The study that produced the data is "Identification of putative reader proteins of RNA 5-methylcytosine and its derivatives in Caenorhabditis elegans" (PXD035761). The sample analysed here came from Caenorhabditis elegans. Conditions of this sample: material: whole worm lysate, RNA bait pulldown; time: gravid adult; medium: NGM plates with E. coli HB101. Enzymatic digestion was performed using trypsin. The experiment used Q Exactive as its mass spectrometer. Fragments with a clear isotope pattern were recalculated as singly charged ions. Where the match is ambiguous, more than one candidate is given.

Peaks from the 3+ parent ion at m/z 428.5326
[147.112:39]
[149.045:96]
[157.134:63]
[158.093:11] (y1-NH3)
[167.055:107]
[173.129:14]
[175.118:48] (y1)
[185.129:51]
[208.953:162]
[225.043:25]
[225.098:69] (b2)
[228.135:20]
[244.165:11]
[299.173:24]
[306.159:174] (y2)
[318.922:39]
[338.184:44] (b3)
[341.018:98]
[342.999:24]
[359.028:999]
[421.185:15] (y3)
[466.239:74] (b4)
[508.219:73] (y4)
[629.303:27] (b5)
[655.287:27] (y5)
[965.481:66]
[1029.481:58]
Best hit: SHLQYFSDMR, 99%
Monoisotopic mass: 1282.5765 Da; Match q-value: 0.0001; Source protein: WD repeat-containing protein 44 (sym-4, G5EEV4); Residues: 648-657; Taxon: Caenorhabditis elegans; Stretches of unproven order: S1-H2